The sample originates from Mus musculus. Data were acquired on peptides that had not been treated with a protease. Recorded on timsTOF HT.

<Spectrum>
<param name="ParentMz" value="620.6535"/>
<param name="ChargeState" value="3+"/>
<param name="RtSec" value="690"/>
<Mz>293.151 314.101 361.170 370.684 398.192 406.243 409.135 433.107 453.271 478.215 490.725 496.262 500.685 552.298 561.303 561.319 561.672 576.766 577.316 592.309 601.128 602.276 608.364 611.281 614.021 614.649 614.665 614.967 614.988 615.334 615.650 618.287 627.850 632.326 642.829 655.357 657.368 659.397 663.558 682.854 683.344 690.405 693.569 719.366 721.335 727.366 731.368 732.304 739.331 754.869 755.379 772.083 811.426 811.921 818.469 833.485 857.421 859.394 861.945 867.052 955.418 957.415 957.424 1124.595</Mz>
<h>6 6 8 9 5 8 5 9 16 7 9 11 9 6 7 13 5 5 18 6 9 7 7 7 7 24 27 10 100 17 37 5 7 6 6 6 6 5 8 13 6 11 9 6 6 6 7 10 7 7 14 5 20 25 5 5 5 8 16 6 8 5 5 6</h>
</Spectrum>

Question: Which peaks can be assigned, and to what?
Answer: b7-H2O^2 at 361.170, y8^2 at 453.271, b9^2 at 478.215, y10-H2O^2 at 552.298, y10^2 at 561.303, b11-H2O^2 at 576.766, y5 at 577.316, prec-H2O^3 at 614.649, prec-NH3^3 at 614.967, y12^2 at 682.854, y6 at 690.405, b7-H2O at 721.335, b7 at 739.331, y14^2 at 754.869, y15^2 at 811.426, y15^2 isotope at 811.921, b16^2 at 857.421, y16^2 at 861.945, b9 at 955.418

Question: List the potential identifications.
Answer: HTLGSQDTDSKIISTEK
Conf.: near certain

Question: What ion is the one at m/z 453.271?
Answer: m/z 453.271 is assigned as y8^2, that is, the last 8 residues (SKIISTEK), charge 2+.